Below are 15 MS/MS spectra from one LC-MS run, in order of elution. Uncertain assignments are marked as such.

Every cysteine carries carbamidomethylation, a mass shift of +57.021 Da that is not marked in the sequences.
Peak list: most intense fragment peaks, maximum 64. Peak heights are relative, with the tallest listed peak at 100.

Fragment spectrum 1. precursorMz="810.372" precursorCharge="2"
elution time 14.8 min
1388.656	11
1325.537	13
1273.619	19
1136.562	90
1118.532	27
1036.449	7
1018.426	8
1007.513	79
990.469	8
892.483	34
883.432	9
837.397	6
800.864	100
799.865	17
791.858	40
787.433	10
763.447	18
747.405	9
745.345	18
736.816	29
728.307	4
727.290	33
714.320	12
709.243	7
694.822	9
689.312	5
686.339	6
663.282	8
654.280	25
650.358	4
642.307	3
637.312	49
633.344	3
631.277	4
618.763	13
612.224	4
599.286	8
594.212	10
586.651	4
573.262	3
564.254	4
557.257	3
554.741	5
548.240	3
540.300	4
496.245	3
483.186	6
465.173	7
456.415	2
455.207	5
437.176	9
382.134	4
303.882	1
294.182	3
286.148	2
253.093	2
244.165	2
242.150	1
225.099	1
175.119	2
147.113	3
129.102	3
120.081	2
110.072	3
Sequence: ETDHEDELREAFK picked at isotope +1 (99%)
Chemical formula: C68H103N19O27
Calculated monoisotopic mass: 1617.7271 Da
Intensity explained: 73%
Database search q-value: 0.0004
Protein match: EF-hand domain-containing protein (PPAR00522_LOCUS3499, A0A6U0U086)
Peak identities: 110.072 is H immonium; 120.081 is F immonium; 129.102 is y1-H2O; 147.113 is y1; 225.099 is internal DH-CO; 253.093 is internal DH; 286.148 is internal RE; 294.182 is y2; 382.134 is internal DHE; 465.173 is b4-H2O; 483.186 is b4; 554.741 is b9-NH3^2+; 594.212 is b5-H2O; 612.224 is b5; 618.763 is b10-H2O^2+; 633.344 is y5-NH3; 637.312 is y10^2+; 650.358 is y5; 654.280 is b11-H2O^2+; 663.282 is b11^2+; 694.822 is y11^2+; 709.243 is b6-H2O; 728.307 is b12-NH3^2+; 736.816 is b12^2+; 745.345 is y12^2+; 763.447 is y6; 800.864 is p-H2O^2+; 892.483 is y7; 1007.513 is y8; 1118.532 is y9-H2O; 1136.562 is y9; 1273.619 is y10; 1325.537 is b11; 1388.656 is y11

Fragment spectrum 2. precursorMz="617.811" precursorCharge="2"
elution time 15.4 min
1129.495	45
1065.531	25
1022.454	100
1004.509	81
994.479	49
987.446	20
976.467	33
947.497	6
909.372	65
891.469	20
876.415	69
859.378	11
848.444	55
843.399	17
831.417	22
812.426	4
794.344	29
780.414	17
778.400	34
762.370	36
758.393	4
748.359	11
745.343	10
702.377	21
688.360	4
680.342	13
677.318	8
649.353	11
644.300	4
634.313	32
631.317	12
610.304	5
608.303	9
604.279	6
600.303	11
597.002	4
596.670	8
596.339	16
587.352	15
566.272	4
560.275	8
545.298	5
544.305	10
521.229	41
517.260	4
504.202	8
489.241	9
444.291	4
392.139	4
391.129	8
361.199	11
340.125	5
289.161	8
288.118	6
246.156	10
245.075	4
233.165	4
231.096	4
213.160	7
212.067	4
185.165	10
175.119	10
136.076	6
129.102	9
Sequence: VIIDM[Dioxidation]AAAGDAR (90%)
Chemical formula: C50H87N15O19S
Calculated monoisotopic mass: 1233.6023 Da
Intensity explained: 23%
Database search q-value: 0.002
Protein match: Probable acetate kinase (PPAR00522_LOCUS19293, A0A7S0VF08)
Peak identities: 175.119 is y1; 185.165 is a2; 213.160 is b2; 246.156 is y2; 489.241 is y5; 560.275 is y6; 631.317 is y7; 794.344 is y8; 909.372 is y9; 1022.454 is y10

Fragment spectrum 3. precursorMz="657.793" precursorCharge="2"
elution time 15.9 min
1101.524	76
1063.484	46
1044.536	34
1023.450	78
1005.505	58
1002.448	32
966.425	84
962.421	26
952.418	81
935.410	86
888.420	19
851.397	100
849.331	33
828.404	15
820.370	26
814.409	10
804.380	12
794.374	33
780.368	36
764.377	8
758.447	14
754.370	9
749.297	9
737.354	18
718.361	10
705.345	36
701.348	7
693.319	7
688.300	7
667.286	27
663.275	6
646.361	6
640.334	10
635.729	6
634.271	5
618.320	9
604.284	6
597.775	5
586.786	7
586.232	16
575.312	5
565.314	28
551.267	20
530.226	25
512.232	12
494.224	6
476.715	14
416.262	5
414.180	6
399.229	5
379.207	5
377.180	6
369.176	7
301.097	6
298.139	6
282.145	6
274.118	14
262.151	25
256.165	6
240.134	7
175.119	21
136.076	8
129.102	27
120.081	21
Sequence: GSFAGDLHM[Dioxidation]YGK (40%)
Peak identities: 120.081 is F immonium; 129.102 is y1-H2O; 136.076 is Y immonium; 274.118 is b3-H2O; 414.180 is internal LHM[Dioxidation]; 476.715 is y8^2+; 512.232 is y9^2+; 530.226 is y4; 667.286 is y5; 780.368 is y6; 952.418 is y8; 1023.450 is y9

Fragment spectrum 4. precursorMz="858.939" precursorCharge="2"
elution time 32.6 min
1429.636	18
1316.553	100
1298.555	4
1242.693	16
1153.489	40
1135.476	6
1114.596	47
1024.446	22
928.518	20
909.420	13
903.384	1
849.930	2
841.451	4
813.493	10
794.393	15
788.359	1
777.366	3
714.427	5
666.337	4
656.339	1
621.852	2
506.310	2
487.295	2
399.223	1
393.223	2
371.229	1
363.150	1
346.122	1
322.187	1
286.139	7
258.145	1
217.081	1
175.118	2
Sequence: SEEQKWDVNLGALAR picked at isotope +1 (99%)
Chemical formula: C74H118N22O25
Calculated monoisotopic mass: 1714.8638 Da
Intensity explained: 31%
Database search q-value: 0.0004
Protein match: phosphogluconate dehydrogenase (NADP(+)-dependent, decarboxylating) (PPAR00522_LOCUS3815, A0A6U0UI60)
Peak identities: 175.118 is y1; 217.081 is b2; 346.122 is b3; 487.295 is y5; 621.852 is y11^2+; 714.427 is y7; 788.359 is b6; 813.493 is y8; 849.930 is p-NH3^2+; 903.384 is b7; 928.518 is y9; 1114.596 is y10; 1242.693 is y11

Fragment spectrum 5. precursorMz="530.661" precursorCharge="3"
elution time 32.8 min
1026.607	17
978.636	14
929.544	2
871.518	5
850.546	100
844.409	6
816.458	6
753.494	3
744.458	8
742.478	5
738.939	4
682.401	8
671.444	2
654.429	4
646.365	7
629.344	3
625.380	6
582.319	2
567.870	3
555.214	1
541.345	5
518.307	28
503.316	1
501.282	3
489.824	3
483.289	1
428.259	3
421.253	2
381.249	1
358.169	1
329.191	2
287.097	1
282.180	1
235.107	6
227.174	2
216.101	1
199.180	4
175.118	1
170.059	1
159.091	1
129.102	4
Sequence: ILNN[Deamidated]GVKPVLLVGPR (98%)
Chemical formula: C73H128N20O19
Calculated monoisotopic mass: 1588.9665 Da
Intensity explained: 58%
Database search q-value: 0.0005
Protein match: pyruvate decarboxylase (PPAR00522_LOCUS19080, A0A7S0VED7)
Peak identities: 175.118 is y1; 199.180 is a2; 227.174 is b2; 287.097 is internal NN[Deamidated]G; 329.191 is y3; 428.259 is y4; 489.824 is y9^2+; 541.345 is y5; 567.870 is y11^2+; 625.380 is y12^2+; 654.429 is y6; 682.401 is y13^2+; 738.939 is y14^2+; 753.494 is y7; 850.546 is y8; 978.636 is y9

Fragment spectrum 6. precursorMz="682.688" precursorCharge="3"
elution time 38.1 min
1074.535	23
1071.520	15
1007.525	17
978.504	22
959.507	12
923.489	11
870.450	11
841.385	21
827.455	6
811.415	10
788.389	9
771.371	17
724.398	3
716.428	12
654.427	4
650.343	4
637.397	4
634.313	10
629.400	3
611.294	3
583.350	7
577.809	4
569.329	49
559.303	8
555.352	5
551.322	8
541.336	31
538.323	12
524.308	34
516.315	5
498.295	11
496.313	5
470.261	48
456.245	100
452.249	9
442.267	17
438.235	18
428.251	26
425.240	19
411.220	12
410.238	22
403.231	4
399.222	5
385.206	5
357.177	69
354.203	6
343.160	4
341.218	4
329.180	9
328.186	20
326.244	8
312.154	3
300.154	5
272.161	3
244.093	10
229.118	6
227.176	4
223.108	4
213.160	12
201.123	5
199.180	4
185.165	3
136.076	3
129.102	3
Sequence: ELAISTENIDNESLLNAAK picked at isotope +1 (85%)
Chemical formula: C86H145N23O34
Calculated monoisotopic mass: 2044.0324 Da
Intensity explained: 11%
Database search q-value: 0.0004
Protein match: T-complex protein 1 subunit alpha (PPAR00522_LOCUS1651, A0A7S0UNY5)
Peak identities: 129.102 is y1-H2O; 201.123 is y2-NH3; 272.161 is y3-NH3; 403.231 is y4; 516.315 is y5; 629.400 is y6; 716.428 is y7; 827.455 is y8-H2O; 841.385 is b8-NH3; 959.507 is y9; 1074.535 is y10

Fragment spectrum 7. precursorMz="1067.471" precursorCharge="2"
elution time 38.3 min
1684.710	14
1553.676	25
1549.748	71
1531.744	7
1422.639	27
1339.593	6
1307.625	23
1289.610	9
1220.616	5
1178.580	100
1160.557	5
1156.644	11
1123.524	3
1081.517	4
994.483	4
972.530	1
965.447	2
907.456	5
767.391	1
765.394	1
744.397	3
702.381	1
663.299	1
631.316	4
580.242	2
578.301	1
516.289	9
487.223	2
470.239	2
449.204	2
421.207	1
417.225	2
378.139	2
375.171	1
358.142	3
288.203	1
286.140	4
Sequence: ADVYMMDEPSSYLDVNQR picked at isotope +1 (99%)
Chemical formula: C90H137N23O33S2
Calculated monoisotopic mass: 2131.9191 Da
Intensity explained: 67%
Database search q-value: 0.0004
Peak identities: 286.140 is b3; 417.225 is y3; 421.207 is a4; 449.204 is b4; 516.289 is y4; 580.242 is b5; 631.316 is y5; 663.299 is internal PSSYLD; 744.397 is y6; 907.456 is y7; 994.483 is y8; 1081.517 is y9; 1160.557 is y10-H2O; 1178.580 is y10; 1289.610 is y11-H2O; 1307.625 is y11; 1422.639 is y12; 1553.676 is y13; 1684.710 is y14

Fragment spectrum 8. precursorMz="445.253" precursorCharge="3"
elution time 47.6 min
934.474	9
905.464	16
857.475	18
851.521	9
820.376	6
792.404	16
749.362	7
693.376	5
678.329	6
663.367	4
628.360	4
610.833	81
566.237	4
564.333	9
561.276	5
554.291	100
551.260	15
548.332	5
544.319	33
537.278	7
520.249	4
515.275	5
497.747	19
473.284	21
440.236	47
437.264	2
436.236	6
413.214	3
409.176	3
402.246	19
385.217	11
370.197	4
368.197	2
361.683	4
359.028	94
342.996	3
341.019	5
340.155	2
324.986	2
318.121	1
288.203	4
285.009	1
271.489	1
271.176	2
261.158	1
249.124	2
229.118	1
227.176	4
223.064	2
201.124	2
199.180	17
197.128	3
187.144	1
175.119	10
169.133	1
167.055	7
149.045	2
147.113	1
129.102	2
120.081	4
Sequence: LLLDLAEAANLR, carrying a sodium ion in place of a proton (+21.982 Da) at an undetermined site (90%)
Peak identities: 175.119 is y1; 199.180 is a2; 201.124 is internal LD-CO; 227.176 is b2; 229.118 is internal LD; 271.176 is y2-NH3; 288.203 is y2; 385.217 is y3-NH3; 402.246 is y3; 440.236 is y8^2+; 473.284 is y4; 497.747 is y9^2+; 544.319 is y5; 554.291 is y10^2+; 610.833 is y11^2+; 749.362 is y7-NH3

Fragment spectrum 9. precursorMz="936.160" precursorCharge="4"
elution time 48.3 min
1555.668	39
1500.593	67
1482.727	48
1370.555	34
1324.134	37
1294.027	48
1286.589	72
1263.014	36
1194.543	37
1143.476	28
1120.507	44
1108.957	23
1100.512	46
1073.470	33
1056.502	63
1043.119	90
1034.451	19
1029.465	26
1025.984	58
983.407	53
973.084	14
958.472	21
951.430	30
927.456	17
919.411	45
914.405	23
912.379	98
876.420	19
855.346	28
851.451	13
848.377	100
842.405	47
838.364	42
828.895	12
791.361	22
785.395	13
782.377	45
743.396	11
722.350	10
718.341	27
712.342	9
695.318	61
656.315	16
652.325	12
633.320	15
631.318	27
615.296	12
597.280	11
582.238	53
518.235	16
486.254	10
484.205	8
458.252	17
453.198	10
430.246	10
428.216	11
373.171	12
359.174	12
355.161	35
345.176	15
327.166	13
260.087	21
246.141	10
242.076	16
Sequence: N[Deamidated]GSIIEPDSKLDWAANLSHQMGYDDAGCIEMM[Oxidation]R (50%); else N[Deamidated]GSIIEPDSKLDWAANLSHQMGYDDAGCIEM[Oxidation]MR (40%)
These differ only in where the modification sits.
Protein match: Citrate synthase (PPAR00522_LOCUS15355, A0A6U0X887)
Peak identities (first sequence): 242.076 is b3-H2O; 260.087 is b3; 345.176 is a4; 355.161 is b4-H2O; 373.171 is b4; 428.216 is internal PDSK; 453.198 is y3; 486.254 is b5; 518.235 is y4-CH4SO; 582.238 is y4; 597.280 is b6-H2O; 615.296 is b6; 631.318 is y5-CH4SO; 695.318 is y5; 712.342 is b7; 791.361 is b15-NH3^2+; 848.377 is y7-CH4SO; 855.346 is y6; 912.379 is y7; 914.405 is b9; 919.411 is y8-CH4SO; 983.407 is y8; 1043.119 is y27^3+; 1143.476 is y20^2+; 1294.027 is y22^2+; 1500.593 is y13-CH4SO; 1555.668 is y27-NH3^2+

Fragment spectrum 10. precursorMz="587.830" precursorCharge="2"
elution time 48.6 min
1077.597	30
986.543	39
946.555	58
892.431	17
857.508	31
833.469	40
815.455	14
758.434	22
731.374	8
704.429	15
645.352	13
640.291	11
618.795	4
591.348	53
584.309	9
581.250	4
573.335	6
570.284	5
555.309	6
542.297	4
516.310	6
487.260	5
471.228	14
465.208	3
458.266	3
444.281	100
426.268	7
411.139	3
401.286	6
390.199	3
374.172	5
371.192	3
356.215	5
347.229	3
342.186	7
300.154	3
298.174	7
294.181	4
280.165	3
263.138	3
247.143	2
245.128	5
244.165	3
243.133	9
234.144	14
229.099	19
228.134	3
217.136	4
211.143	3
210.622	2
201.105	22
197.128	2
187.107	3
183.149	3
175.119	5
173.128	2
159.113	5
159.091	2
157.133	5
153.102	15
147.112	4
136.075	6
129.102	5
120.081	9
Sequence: PMIELFPLSK (99%)
Chemical formula: C56H91N11O14S
Calculated monoisotopic mass: 1173.6468 Da
Intensity explained: 66%
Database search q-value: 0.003
Protein match: Alcohol dehydrogenase-like C-terminal domain-containing protein (PPAR00522_LOCUS15429, A0A7S0V6N0)
Peak identities: 120.081 is F immonium; 129.102 is y1-H2O; 147.112 is y1; 183.149 is internal PL-CO; 201.105 is a2; 211.143 is internal PL; 229.099 is b2; 234.144 is y2; 243.133 is internal IE; 245.128 is internal FP; 280.165 is internal PLS-H2O; 298.174 is internal PLS; 342.186 is b3; 347.229 is y3; 356.215 is internal IEL; 374.172 is internal MIE; 390.199 is internal ELF; 426.268 is y4-H2O; 444.281 is y4; 471.228 is b4; 487.260 is internal MIEL; 573.335 is y5-H2O; 584.309 is b5; 591.348 is y5; 704.429 is y6; 731.374 is b6; 815.455 is y7-H2O; 833.469 is y7; 946.555 is y8; 1077.597 is y9

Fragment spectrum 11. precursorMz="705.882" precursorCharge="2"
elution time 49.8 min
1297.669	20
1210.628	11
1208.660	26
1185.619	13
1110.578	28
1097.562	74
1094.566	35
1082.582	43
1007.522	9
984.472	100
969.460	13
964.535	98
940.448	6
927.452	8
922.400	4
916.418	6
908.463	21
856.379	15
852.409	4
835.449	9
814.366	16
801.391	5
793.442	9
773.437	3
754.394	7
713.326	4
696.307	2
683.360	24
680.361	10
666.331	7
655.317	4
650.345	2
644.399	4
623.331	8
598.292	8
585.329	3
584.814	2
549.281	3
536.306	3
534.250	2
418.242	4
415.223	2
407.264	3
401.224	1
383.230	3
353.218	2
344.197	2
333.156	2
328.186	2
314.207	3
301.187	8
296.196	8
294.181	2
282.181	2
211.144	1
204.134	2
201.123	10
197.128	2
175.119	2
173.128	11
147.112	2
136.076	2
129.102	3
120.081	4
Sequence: LSILGLTDFQPGK + a sodium ion in place of a proton (+21.982 Da) (site open) (90%)
Peak identities: 120.081 is F immonium; 129.102 is y1-H2O; 147.112 is y1; 173.128 is a2; 201.123 is b2; 204.134 is y2; 296.196 is b3-H2O; 301.187 is y3; 314.207 is b3; 549.281 is y10^2+; 713.326 is y6; 814.366 is y7; 835.449 is b8; 927.452 is y8; 984.472 is y9; 1082.582 is a10; 1097.562 is y10; 1110.578 is b10; 1210.628 is y11; 1297.669 is y12

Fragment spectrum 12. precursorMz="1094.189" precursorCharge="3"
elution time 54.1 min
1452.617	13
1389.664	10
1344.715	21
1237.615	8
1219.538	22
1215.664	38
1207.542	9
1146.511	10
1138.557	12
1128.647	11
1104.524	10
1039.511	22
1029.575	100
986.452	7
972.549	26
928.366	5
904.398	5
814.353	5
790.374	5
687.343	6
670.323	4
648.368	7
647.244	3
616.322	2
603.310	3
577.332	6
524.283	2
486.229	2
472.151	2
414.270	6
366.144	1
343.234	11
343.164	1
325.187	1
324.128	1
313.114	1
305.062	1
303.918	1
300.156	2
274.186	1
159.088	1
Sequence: SAGQGMDELGSLMLGNGGMQESVGPNLAYAPVK picked at isotope +2 (70%); else SAGQGMDELGSLMLGN[Deamidated]GGMQESVGPNLAYAPVK picked at isotope +1 (20%)
The extra dalton could be deamidation or an isotope peak.
Protein match: Gamma carbonic anhydrase (PPAR00522_LOCUS14646, A0A7S0YK00)
Peak identities (first sequence): 300.156 is internal ELG; 325.187 is internal PNL; 343.234 is y3; 414.270 is y4; 577.332 is y5; 647.244 is b7; 648.368 is y6; 972.549 is y9; 1029.575 is y10; 1128.647 is y11; 1146.511 is b12; 1215.664 is y12; 1344.715 is y13

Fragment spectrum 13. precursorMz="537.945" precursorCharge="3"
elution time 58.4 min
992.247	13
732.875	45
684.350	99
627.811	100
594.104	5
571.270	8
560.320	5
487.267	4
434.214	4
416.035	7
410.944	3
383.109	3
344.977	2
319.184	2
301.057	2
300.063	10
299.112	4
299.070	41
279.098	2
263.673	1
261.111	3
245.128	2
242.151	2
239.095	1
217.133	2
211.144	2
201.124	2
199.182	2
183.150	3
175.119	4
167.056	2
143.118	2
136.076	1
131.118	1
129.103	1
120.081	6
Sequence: FPILLDAVASEMQR, carrying a sodium ion in place of a proton (+21.982 Da) at an undetermined site (30%)
Peak identities: 120.081 is F immonium; 175.119 is y1; 183.150 is internal PI-CO; 211.144 is internal PI; 217.133 is a2; 242.151 is internal AVA; 245.128 is b2; 434.214 is y3; 571.270 is y10^2+; 627.811 is y11^2+; 684.350 is y12^2+; 732.875 is y13^2+

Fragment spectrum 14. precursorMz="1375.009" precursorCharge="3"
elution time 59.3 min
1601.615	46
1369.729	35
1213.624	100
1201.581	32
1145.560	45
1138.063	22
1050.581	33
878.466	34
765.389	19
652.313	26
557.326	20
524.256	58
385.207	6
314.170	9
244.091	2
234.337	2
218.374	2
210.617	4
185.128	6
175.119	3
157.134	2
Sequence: ALEAFGVSDQEWGVNVQPYSGSPANFGVYTALLQPHDR picked at isotope +3 (80%); else ALEAFGVSDQEWGVN[Deamidated]VQPYSGSPANFGVYTALLQPHDR picked at isotope +2 (5%)
The extra dalton could be deamidation or an isotope peak.
Peak identities (first sequence): 157.134 is a2; 175.119 is y1; 185.128 is b2; 244.091 is internal DQ; 314.170 is b3; 385.207 is b4; 524.256 is y4; 652.313 is y5; 765.389 is y6; 1050.581 is y9; 1145.560 is y21^2+; 1213.624 is y10; 1369.729 is y12

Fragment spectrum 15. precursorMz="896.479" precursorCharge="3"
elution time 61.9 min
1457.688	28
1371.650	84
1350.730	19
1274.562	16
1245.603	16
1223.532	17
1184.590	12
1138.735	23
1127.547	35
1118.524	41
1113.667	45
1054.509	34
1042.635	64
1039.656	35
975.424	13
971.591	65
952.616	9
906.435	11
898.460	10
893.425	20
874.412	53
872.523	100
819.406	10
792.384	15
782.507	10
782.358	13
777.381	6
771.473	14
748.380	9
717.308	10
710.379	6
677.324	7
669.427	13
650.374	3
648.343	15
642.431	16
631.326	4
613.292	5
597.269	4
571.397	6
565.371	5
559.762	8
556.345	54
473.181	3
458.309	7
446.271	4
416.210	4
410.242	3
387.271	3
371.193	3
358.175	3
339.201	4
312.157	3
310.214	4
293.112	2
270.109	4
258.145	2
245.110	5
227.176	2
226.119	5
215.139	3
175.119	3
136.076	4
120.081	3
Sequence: LTISSENDDACNLLVSGLLLPQIAK picked at isotope +3 (90%)
Chemical formula: C116H198N30O40S
Calculated monoisotopic mass: 2683.4102 Da
Intensity explained: 16%
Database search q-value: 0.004
Protein match: Large ribosomal subunit protein uL5 C-terminal domain-containing protein (PPAR00522_LOCUS4088, A0A7S0UNN3)
Peak identities: 215.139 is b2; 310.214 is b3-H2O; 556.345 is y5; 631.326 is b6; 669.427 is y6; 782.507 is y7; 952.616 is y9; 975.424 is b9; 1039.656 is y10; 1138.735 is y11

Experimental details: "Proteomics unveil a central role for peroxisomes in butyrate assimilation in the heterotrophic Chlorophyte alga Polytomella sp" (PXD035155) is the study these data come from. This sample is of Polytomella sp. SAG 198.80 origin. Conditions of this sample: strain: SAG 198.80; material: cells; medium: HBP medium with butyrate (1 gC/L); time: exponential growth phase. Enzymatic digestion was performed using trypsin. Which instrument? Q Exactive HF.